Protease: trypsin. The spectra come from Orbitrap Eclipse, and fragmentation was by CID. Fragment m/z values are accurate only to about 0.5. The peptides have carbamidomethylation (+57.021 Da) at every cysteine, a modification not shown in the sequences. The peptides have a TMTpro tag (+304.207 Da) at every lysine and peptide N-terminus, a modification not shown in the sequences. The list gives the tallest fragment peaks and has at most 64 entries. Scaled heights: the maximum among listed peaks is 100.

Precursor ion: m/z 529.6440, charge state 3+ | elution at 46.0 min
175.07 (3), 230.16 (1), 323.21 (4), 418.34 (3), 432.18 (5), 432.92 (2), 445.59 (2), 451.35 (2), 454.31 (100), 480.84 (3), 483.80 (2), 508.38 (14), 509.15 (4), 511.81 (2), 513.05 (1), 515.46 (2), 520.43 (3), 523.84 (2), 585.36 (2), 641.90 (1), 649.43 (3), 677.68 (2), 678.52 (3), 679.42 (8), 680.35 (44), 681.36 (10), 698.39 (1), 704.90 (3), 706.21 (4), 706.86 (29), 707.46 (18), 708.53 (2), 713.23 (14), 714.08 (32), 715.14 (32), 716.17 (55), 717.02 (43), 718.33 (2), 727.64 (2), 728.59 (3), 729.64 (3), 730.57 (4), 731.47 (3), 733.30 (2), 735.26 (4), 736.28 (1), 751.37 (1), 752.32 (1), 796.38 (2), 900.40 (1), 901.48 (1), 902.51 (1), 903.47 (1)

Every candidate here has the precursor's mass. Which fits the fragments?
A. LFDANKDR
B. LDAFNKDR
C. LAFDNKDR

The peptide is LFDANKDR (A). Series b and y, matched ions: 9 for A, 6 for B and 6 for C.

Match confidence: 99%
Explained peaks:
y1	175.07
b1	418.34
y5²⁺	454.31
precursor-H2O³⁺	523.84
b6²⁺	649.43
b3	680.35
b3+i	681.36
b7²⁺	706.86